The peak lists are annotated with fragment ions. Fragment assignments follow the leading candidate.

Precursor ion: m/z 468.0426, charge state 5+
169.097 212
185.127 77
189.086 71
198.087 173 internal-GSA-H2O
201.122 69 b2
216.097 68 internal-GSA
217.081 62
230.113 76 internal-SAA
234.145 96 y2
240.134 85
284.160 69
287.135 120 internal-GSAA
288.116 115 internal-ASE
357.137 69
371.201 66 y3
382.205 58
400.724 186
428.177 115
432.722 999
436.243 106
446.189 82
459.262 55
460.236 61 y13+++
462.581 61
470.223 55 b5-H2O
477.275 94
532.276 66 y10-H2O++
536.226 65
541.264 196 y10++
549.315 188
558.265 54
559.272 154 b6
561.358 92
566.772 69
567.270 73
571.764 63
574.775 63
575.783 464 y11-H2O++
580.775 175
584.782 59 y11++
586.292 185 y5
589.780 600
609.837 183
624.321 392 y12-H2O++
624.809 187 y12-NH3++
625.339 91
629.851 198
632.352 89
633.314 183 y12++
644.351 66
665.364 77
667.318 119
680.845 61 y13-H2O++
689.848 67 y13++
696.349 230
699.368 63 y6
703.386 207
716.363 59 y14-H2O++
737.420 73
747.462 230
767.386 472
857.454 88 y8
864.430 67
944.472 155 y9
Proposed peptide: LSASEALGSAALPSHSSAISQHSK
Confidence: 0.99
Theoretical neutral mass: 2335.1768 Da
Mass error: -0.1 ppm
Explained intensity: 36%
Bonds covered: 12 of 23
Organism: Mus musculus
Observed mass: 2335.177 Da

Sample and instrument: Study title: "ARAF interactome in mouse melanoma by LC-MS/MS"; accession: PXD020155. Taxon: Mus musculus. Recorded for this sample: strain: NRAS-mutated mouse melanoma cells; material: cultured melanoma cells; medium: HAM F-12 with 10% fetal bovine serum; extract: anti-ARAF immunoprecipitation, on-bead tryptic digest. The protein sample was treated with trypsin for digestion. The instrument in this experiment was Q Exactive HF-X; ions were fragmented by HCD.